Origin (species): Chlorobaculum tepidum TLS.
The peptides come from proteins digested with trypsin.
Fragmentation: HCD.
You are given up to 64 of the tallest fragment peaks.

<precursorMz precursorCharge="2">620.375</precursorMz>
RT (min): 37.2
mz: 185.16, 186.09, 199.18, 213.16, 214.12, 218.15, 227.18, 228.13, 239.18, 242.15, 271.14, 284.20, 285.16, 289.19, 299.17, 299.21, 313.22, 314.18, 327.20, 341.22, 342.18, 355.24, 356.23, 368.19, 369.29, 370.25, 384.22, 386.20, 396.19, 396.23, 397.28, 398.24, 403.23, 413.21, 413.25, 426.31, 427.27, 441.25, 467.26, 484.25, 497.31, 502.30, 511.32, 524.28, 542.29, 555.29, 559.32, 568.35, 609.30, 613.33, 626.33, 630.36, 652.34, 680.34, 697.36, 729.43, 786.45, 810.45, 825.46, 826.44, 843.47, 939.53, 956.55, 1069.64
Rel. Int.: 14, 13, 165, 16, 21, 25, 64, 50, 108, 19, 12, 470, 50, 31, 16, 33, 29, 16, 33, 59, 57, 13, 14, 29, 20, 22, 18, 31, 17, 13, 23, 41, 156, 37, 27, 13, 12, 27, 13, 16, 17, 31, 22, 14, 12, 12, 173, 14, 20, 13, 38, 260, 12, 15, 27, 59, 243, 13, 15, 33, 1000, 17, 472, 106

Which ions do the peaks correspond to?
* 185.16 = internal VI-CO
* 186.09 = internal NA
* 199.18 = internal II-CO
* 213.16 = internal VI
* 214.12 = internal VN
* 218.15 = y2
* 227.18 = internal II
* 228.13 = internal IGG
* 271.14 = internal GVN
* 284.20 = b3
* 285.16 = internal VNA
* 289.19 = y3
* 327.20 = internal IGGV
* 341.22 = internal IIGG
* 342.18 = internal AGVN
* 369.29 = a4
* 386.20 = y4-NH3
* 397.28 = b4
* 403.23 = y4
* 502.30 = y5
* 511.32 = b6
* 542.29 = y6-NH3
* 559.32 = y6
* 613.33 = y7-NH3
* 630.36 = y7
* 729.43 = y8
* 786.45 = y9
* 826.44 = y10-NH3
* 843.47 = y10
* 939.53 = y11-NH3
* 956.55 = y11
* 1069.64 = y12

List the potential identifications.
AVIIGGVAGVNAAK [very strong, 99%]

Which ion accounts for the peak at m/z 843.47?
The ion observed at m/z 843.47 is y10. It represents the last 10 residues (GGVAGVNAAK), charge 1+.

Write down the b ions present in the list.
b3, b4 and b6.

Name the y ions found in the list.
y2, y3, y4, y5, y6, y7, y8, y9, y10, y11 and y12.